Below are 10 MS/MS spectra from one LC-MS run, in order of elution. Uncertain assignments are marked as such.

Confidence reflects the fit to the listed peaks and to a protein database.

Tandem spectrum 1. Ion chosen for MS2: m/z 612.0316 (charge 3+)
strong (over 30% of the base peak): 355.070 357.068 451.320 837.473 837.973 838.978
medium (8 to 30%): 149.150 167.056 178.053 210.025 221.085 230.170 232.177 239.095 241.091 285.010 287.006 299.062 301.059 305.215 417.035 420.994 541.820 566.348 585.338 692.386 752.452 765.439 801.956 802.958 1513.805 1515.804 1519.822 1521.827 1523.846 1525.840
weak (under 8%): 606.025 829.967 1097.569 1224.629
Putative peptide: (+304.21)-K(+304.21)ESESVDK(+304.21)
Reliability: 0.85
Could also be: another sequence or form (confidence 0.15)
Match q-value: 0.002 | Taxon: Mus musculus | Measured neutral mass: 1833.073 Da
Matched peaks:
m/z 305.215: intact tag
m/z 451.320: y1
m/z 541.820: b4²⁺
m/z 566.348: y2
m/z 585.338: b5²⁺
m/z 606.025: parent-H2O³⁺
m/z 692.386: b7²⁺
m/z 752.452: y4
m/z 1097.569: y7

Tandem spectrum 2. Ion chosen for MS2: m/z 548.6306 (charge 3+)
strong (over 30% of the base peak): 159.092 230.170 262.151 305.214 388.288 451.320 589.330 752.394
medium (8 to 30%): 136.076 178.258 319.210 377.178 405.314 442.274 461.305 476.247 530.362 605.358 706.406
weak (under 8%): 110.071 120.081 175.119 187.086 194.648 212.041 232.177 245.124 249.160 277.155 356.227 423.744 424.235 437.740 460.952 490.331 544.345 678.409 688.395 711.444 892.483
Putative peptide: K(+304.21)GDTWYLVDSR
Reliability: 0.95
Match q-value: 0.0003 | Taxon: Mus musculus | Measured neutral mass: 1642.870 Da
Matched peaks:
m/z 136.076: Imm-Y
m/z 159.092: Imm-W
m/z 175.119: y1
m/z 245.124: y2-NH3
m/z 249.160: internal-YL-CO
m/z 262.151: y2
m/z 277.155: internal-YL
m/z 305.214: intact tag
m/z 377.178: y3
m/z 405.314: a1
m/z 437.740: b5-H2O²⁺
m/z 476.247: y4
m/z 490.331: b2
m/z 589.330: y5
m/z 605.358: b3
m/z 678.409: a4
m/z 688.395: b4-H2O
m/z 706.406: b4
m/z 752.394: y6
m/z 892.483: b5

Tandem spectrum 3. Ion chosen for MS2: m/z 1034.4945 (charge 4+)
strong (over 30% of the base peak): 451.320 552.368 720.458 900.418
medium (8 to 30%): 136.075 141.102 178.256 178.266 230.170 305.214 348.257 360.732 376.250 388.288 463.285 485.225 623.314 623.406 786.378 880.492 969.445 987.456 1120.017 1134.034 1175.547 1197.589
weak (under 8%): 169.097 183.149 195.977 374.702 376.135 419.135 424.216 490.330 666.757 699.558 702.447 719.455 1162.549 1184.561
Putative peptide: (+304.21)-ASC(+57.02)YNSPLGC(+57.02)C(+57.02)SDGK(+304.21)TPSLDSEGSNC(+57.02)PATK(+304.21) with an M+2 precursor
Reliability: 0.80
Could also be: (+304.21)-ASC(+57.02)YNSPLGC(+57.02)C(+57.02)SDGK(+304.21)TPSLDSEGSN(+0.98)C(+57.02)PATK(+304.21) with an M+1 precursor (confidence 0.10)
The extra dalton could be deamidation or an isotope peak.
Taxon: Mus musculus | Measured neutral mass: 4133.949 Da (M+2 peak)
Matched peaks (first sequence):
m/z 136.075: Imm-Y
m/z 141.102: internal-PA-CO
m/z 169.097: internal-PA
m/z 305.214: intact tag
m/z 348.257: a1
m/z 360.732: y4²⁺
m/z 376.250: b1
m/z 419.135: internal-GSNC(+57.02)
m/z 451.320: y1
m/z 463.285: b2
m/z 490.330: internal-GK(+304.21)
m/z 552.368: y2
m/z 623.314: b3
m/z 623.406: y3
m/z 702.447: y4-H2O
m/z 720.458: y4
m/z 786.378: b4
m/z 880.492: y5
m/z 900.418: b5
m/z 969.445: b6-H2O
m/z 987.456: b6
m/z 1175.547: b16-NH3²⁺
m/z 1197.589: b8

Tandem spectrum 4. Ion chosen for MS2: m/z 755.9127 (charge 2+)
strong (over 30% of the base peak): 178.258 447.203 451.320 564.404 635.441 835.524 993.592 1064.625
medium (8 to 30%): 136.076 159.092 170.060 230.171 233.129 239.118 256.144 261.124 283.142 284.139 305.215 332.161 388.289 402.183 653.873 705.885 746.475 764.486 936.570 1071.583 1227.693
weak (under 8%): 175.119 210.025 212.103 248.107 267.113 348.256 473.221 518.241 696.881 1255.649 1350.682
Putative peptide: WPYAGTAEAIK(+304.21)
Reliability: 0.99
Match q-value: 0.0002 | Measured neutral mass: 1509.811 Da
Matched peaks:
m/z 136.076: Imm-Y
m/z 159.092: Imm-W
m/z 233.129: internal-PY-CO
m/z 256.144: a2
m/z 261.124: internal-PY
m/z 284.139: b2
m/z 305.215: intact tag
m/z 332.161: internal-PYA
m/z 447.203: b3
m/z 451.320: y1
m/z 518.241: b4
m/z 564.404: y2
m/z 635.441: y3
m/z 653.873: y10-H2O²⁺
m/z 746.475: y4-H2O
m/z 764.486: y4
m/z 835.524: y5
m/z 936.570: y6
m/z 993.592: y7
m/z 1064.625: y8
m/z 1227.693: y9

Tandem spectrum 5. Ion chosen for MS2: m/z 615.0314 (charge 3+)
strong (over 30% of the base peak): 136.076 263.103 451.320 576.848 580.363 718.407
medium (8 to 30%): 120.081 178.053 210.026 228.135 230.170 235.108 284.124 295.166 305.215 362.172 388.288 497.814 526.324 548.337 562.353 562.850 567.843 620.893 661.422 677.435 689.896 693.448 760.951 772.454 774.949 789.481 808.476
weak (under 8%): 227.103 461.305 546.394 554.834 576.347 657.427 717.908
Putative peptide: FDVQLK(+304.21)DLEK(+304.21)
Reliability: 0.99
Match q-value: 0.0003 | Taxon: Mus musculus | Measured neutral mass: 1842.072 Da
Matched peaks:
m/z 120.081: Imm-F
m/z 235.108: a2
m/z 263.103: b2
m/z 305.215: intact tag
m/z 362.172: b3
m/z 451.320: y1
m/z 562.353: y2-H2O
m/z 580.363: y2
m/z 620.893: y5²⁺
m/z 661.422: internal-LK(+304.21)D
m/z 677.435: y6²⁺
m/z 693.448: y3
m/z 789.481: internal-QLK(+304.21)D
m/z 808.476: y4

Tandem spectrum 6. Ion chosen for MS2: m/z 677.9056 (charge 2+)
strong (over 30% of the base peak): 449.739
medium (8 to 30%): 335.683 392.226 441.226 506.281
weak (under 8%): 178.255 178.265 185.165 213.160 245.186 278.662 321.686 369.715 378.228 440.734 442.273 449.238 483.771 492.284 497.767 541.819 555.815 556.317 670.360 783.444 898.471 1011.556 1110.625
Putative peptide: (+304.21)-HNNLDLVII
Reliability: 0.99
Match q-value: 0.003 | Taxon: Mus musculus | Measured neutral mass: 1353.797 Da
Matched peaks:
m/z 185.165: internal-LV-CO
m/z 213.160: internal-LV
m/z 245.186: y2
m/z 392.226: b4²⁺
m/z 440.734: b5-H2O²⁺
m/z 441.226: b5-NH3²⁺
m/z 442.273: b1
m/z 449.739: b5²⁺
m/z 497.767: b6-NH3²⁺
m/z 506.281: b6²⁺
m/z 555.815: b7²⁺
m/z 556.317: b2
m/z 670.360: b3
m/z 783.444: b4
m/z 898.471: b5
m/z 1011.556: b6
m/z 1110.625: b7

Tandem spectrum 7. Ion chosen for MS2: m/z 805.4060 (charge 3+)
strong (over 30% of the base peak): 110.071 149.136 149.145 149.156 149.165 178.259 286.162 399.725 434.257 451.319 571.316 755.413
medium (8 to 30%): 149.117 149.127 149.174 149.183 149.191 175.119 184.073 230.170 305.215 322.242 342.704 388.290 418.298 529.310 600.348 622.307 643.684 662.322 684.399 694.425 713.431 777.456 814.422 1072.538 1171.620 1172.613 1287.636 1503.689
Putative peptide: (+304.21)-EHINLGC(+57.02)DVD(-18.01)FDIAGPSIR
Reliability: 0.45
Could also be: (+304.21)-EHINLGC(+57.02)DVDFD(-18.01)IAGPSIR (confidence 0.45)
Too few site-determining ions to place the modification firmly.
Taxon: Mus musculus | Measured neutral mass: 2413.196 Da
Matched peaks (first sequence):
m/z 110.071: Imm-H
m/z 175.119: y1
m/z 286.162: b2²⁺
m/z 305.215: intact tag
m/z 342.704: b3²⁺
m/z 399.725: b4²⁺
m/z 434.257: b1
m/z 529.310: y5
m/z 571.316: b2
m/z 600.348: y6
m/z 622.307: b8²⁺
m/z 684.399: b3
m/z 713.431: y7
m/z 1072.538: y10
m/z 1171.620: y11
m/z 1172.613: y11 M+1
m/z 1503.689: y14

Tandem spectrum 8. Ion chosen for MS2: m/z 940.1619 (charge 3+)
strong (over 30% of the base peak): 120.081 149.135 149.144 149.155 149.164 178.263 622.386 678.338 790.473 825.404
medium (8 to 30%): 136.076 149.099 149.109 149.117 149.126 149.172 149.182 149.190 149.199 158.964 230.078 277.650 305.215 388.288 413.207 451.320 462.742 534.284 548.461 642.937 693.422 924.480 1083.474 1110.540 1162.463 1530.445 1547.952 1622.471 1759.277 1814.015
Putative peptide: (+304.21)-GGDSGFVADLSFLDLDNPAGNK(+304.21) with an M+1 precursor
Reliability: 0.90
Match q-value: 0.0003 | Taxon: Mus musculus | Measured neutral mass: 2817.464 Da (M+1 peak)
Matched peaks:
m/z 120.081: Imm-F
m/z 305.215: intact tag
m/z 451.320: y1
m/z 534.284: b3
m/z 622.386: y3
m/z 678.338: b5
m/z 693.422: y4
m/z 790.473: y5
m/z 825.404: b6
m/z 924.480: b7
m/z 1110.540: b9

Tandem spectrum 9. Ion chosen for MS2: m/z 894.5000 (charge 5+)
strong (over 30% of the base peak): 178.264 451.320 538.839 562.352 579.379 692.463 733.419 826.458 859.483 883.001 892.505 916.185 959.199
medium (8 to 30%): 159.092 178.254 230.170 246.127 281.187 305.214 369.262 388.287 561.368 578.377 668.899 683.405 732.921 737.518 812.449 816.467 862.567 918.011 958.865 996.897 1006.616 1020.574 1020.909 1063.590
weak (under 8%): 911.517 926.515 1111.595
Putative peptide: (+304.21)-K(+304.21)PNQPYEWISYK(+304.21)EVAELAEC(+57.02)IGSGLIQK(+304.21) with an M+1 precursor
Reliability: 0.99
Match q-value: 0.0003 | Taxon: Mus musculus | Measured neutral mass: 4467.464 Da (M+1 peak)
Matched peaks:
m/z 159.092: Imm-W
m/z 305.214: intact tag
m/z 369.262: b1²⁺
m/z 451.320: y1
m/z 538.839: b4²⁺
m/z 561.368: y2-H2O
m/z 562.352: y2-NH3
m/z 579.379: y2
m/z 668.899: b6²⁺
m/z 683.405: internal-SYK(+304.21)
m/z 692.463: y3
m/z 733.419: b7²⁺
m/z 737.518: b1
m/z 812.449: internal-SYK(+304.21)E
m/z 816.467: b12³⁺
m/z 826.458: b8²⁺
m/z 859.483: b13³⁺
m/z 862.567: y5
m/z 883.001: b9²⁺
m/z 892.505: b14³⁺
m/z 916.185: b15³⁺
m/z 918.011: b10-NH3²⁺
m/z 926.515: b10²⁺
m/z 959.199: b16³⁺
m/z 996.897: b17³⁺
m/z 1006.616: y7
m/z 1020.574: b18³⁺
m/z 1020.909: b18³⁺ M+1
m/z 1063.590: b19³⁺

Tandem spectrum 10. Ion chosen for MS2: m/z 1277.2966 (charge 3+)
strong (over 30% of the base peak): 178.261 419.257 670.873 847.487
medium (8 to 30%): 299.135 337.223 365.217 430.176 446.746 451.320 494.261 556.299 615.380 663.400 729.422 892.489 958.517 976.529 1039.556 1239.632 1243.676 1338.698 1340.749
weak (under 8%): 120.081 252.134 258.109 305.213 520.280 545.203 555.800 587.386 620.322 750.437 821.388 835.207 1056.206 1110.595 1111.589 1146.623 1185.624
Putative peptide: (+304.21)-NPVNYFAEVEQMAFDPSNMPPGIEPSPDK(+304.21) with an M+1 precursor
Reliability: 0.75
Could also be: (+304.21)-NPVNYFAEVEQMAFDPSN(+0.98)MPPGIEPSPDK(+304.21) (confidence 0.15)
The extra dalton could be deamidation or an isotope peak.
Taxon: Mus musculus | Measured neutral mass: 3828.868 Da (M+1 peak)
Matched peaks (first sequence):
m/z 120.081: Imm-F
m/z 252.134: internal-PPG
m/z 258.109: internal-EQ
m/z 299.135: internal-PSN
m/z 305.213: intact tag
m/z 365.217: internal-PPGI
m/z 419.257: b1
m/z 430.176: internal-PSNM
m/z 451.320: y1
m/z 494.261: internal-PPGIE
m/z 587.386: a3
m/z 615.380: b3
m/z 663.400: y3
m/z 670.873: y10²⁺
m/z 729.422: b4
m/z 750.437: y4
m/z 847.487: y5
m/z 892.489: b5
m/z 958.517: y6-H2O
m/z 976.529: y6
m/z 1039.556: b6
m/z 1110.595: b7
m/z 1111.589: b7 M+1
m/z 1146.623: y8
m/z 1239.632: b8
m/z 1243.676: y9
m/z 1338.698: b9
m/z 1340.749: y10

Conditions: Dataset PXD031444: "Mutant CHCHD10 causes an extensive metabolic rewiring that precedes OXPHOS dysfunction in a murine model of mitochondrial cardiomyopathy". Sampled organism(s): Mus musculus. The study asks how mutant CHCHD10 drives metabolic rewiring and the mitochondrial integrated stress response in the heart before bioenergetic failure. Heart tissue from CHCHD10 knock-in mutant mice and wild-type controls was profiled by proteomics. Experimental condition: material: heart. Digestion: trypsin. Fragmentation: HCD; instrument: Orbitrap Fusion Lumos.